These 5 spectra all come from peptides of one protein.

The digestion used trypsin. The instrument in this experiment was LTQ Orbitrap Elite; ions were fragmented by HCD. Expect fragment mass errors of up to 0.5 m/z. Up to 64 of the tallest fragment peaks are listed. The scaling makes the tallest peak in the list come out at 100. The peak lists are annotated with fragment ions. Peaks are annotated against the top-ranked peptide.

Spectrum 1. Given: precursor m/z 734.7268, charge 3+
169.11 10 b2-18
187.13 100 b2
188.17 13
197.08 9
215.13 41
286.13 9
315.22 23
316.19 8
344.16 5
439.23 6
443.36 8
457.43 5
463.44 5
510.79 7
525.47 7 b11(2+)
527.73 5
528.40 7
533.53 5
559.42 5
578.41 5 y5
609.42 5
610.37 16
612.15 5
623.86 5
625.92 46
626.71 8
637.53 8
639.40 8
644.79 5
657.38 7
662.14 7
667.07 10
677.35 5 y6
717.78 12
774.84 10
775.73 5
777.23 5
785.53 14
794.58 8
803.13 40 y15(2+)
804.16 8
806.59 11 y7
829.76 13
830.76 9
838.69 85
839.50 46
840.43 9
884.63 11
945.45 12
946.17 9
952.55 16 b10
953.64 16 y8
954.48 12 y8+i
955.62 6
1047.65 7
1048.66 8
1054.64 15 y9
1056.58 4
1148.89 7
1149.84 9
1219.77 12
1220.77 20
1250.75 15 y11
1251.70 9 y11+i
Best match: DAEGKPLAGIPVTFEVSESKK
Match confidence: 99%

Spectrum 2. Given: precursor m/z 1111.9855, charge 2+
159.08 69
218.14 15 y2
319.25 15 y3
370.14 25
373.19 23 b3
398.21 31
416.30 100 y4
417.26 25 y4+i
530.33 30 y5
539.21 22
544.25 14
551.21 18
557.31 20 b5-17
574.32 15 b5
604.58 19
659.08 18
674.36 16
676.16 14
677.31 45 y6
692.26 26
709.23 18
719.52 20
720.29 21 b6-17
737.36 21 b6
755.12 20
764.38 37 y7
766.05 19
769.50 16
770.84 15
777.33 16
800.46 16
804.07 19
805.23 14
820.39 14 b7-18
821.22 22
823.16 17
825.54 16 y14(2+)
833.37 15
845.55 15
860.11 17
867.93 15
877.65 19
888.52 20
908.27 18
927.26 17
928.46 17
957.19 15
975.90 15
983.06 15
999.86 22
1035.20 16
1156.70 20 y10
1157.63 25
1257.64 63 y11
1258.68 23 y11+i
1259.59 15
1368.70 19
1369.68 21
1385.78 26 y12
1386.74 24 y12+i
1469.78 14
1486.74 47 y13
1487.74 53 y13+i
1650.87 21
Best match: ADWSNYTQTNDYSFNPTAK
Match confidence: 99%

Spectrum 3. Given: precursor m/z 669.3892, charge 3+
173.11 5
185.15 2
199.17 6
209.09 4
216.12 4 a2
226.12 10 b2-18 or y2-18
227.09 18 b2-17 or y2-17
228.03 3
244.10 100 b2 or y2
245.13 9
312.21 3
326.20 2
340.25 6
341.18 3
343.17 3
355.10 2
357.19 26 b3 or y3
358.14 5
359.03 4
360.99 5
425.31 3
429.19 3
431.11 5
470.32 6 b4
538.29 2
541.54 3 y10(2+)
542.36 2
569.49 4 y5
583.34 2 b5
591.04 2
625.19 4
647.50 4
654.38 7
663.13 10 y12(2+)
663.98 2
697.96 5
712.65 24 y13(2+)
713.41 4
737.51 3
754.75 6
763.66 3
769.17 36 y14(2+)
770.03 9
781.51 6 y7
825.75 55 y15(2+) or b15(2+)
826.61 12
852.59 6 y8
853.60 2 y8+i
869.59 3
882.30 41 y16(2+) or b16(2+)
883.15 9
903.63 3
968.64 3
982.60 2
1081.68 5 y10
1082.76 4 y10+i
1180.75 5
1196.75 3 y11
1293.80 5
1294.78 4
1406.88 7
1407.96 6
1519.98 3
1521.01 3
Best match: DQIIIVQDTKAPDLVIPK
Match confidence: 99%

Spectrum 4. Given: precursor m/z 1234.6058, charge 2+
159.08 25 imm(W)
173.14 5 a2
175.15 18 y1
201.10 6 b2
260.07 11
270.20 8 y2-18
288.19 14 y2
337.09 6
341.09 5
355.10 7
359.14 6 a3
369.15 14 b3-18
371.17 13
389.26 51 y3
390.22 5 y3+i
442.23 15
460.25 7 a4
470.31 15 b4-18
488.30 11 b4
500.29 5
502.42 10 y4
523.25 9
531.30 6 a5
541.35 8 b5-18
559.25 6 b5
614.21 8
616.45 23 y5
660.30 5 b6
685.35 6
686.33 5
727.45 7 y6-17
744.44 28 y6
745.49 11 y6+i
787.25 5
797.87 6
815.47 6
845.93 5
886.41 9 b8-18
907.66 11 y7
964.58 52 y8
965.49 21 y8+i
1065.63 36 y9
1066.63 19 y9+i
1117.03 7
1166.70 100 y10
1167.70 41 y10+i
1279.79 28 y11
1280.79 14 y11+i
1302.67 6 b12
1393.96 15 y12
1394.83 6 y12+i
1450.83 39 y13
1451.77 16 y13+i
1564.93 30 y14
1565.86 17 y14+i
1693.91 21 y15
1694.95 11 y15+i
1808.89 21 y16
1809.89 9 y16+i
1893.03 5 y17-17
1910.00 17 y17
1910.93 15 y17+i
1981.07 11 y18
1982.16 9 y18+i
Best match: VTWTATDENGNITTGYQNITIR
Match confidence: 99%

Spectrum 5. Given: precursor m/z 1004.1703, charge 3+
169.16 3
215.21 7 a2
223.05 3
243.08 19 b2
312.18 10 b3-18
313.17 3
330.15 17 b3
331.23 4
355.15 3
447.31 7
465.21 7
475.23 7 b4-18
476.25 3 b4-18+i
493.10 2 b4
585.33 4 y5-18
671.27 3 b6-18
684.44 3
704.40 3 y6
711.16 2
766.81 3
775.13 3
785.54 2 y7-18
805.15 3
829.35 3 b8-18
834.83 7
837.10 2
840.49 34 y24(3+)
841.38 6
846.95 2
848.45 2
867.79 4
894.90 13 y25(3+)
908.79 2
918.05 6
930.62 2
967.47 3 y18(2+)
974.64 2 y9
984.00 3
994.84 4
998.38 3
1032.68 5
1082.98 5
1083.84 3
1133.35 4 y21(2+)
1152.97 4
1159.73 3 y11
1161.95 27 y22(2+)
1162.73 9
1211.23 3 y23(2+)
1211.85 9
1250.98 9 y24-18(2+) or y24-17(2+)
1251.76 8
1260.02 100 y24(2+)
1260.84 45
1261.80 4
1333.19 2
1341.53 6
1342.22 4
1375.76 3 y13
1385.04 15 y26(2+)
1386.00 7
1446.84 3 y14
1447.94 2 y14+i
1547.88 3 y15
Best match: LESYPVGTTEVTWTATDANGNVTTKVQK
Match confidence: 99%

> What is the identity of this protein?
Type 3a cellulose-binding domain protein (Ccel_1491, B8I218, Ruminiclostridium cellulolyticum).